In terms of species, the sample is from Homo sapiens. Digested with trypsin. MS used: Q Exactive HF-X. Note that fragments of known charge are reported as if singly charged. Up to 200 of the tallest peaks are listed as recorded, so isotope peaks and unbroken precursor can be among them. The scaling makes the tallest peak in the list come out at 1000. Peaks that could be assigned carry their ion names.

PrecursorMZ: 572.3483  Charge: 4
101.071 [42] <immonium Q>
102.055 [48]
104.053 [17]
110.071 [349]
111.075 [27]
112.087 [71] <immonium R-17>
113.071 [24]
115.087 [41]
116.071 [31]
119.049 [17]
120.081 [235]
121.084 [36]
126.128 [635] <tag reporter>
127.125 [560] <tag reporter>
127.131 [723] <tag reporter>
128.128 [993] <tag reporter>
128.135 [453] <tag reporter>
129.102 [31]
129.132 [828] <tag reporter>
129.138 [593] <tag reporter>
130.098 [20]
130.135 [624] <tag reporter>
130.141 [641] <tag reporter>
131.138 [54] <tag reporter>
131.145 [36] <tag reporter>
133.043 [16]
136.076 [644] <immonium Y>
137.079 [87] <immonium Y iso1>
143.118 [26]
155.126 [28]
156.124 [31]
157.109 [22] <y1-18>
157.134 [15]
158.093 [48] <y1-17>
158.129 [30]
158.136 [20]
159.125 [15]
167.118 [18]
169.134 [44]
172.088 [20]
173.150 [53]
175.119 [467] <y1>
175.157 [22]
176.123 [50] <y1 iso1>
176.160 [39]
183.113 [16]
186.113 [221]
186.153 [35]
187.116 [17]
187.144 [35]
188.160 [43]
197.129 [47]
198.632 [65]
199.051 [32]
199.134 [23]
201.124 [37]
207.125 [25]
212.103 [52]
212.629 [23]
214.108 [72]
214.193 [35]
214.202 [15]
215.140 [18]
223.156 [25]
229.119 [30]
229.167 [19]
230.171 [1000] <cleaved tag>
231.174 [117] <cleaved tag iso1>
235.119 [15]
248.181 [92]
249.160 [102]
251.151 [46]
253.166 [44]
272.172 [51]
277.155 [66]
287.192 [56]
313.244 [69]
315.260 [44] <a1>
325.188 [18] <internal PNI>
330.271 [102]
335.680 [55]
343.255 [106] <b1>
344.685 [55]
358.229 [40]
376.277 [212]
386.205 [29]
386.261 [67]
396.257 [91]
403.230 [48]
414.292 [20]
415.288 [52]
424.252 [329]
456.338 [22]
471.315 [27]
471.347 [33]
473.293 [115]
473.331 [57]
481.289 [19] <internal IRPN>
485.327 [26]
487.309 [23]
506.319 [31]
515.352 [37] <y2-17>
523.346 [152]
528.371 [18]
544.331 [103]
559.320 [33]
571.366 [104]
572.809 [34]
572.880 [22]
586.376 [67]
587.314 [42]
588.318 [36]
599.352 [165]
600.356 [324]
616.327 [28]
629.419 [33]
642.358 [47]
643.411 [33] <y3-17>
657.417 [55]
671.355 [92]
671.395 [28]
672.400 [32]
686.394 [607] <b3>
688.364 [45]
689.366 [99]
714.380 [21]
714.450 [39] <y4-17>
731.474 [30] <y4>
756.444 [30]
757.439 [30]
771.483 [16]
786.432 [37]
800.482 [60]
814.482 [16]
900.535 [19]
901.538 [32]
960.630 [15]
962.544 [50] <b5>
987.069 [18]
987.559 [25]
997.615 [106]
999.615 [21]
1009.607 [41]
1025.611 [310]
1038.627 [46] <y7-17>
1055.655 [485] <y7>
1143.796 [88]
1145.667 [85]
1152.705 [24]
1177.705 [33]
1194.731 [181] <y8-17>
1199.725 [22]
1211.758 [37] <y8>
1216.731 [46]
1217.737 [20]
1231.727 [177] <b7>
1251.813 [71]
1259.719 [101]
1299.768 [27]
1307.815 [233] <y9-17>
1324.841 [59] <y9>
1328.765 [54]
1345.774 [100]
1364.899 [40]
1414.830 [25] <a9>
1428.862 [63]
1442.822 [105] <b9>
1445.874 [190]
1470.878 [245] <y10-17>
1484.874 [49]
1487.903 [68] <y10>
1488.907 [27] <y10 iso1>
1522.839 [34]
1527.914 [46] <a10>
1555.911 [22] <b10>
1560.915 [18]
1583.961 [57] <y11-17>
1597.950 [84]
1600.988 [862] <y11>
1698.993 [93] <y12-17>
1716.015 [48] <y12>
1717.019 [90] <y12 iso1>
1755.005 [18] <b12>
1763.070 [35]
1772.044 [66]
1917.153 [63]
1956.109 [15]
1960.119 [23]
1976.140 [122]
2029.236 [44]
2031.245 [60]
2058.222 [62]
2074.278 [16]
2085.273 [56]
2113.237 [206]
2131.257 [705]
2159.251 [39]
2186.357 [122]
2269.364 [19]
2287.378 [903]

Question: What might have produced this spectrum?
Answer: {"(tmt)-LK(succ)DLYIRPNIAQK(tmt)R": 0.90}

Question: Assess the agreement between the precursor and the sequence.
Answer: The computed m/z is 572.3479; the error is therefore +0.7 ppm.

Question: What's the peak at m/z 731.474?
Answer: What appears at m/z 731.474 is y4, namely the last 4 residues (AQKR), charge 1+.

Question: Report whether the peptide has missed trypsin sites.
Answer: Missed sites: 1, after K13.

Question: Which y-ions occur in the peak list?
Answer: y1, y4, y7, y8, y9, y10, y11 and y12.